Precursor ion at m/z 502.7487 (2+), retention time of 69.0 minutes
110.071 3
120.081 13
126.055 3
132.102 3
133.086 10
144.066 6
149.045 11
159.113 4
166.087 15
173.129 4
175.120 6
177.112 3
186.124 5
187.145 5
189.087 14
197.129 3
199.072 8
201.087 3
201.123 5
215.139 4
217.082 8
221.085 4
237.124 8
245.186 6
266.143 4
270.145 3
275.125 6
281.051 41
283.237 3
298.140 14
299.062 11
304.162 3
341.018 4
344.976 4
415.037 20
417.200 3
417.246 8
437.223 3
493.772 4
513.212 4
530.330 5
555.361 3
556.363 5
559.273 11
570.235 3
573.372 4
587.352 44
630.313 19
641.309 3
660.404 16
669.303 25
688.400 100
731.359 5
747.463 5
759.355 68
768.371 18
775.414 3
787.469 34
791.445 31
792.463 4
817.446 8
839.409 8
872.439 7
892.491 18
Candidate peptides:
1. M[Oxidation]HEVGVVAF - 90%
Mods: oxidation on M1 | Monoisotopic mass: 1003.4797 Da | Matched intensity: 14% | Cleavages seen: 5 of 8 | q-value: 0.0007 | Measured neutral mass: 1003.483 Da | Stretches of unproven order: M1-V4
Annotation:
mz,ion
166.087,y1
237.124,y2
513.212,b4
570.235,b5
669.303,b6
768.371,b7
839.409,b8
775.414,b8-CH4SO
641.309,a6
110.071,H immonium
120.081,F immonium
Another precursor seems to contribute: DTVTGLLER/2 at m/z 502.28, with y1 175.120, b2 217.082, y2 304.162, b4 417.200, y3 417.246, y4 530.330, y5 587.352, y6 688.400, y7 787.469

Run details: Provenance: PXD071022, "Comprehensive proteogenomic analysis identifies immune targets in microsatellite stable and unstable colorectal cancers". The sample was sourced from Homo sapiens. Conditions of this sample: material: primary tumor tissue (colon); clinical group: colorectal adenocarcinoma; extract: HLA class I peptides (W6/32 immunoprecipitation). Digestion protocol: none (no protease). The measurements were made on Orbitrap Ascend.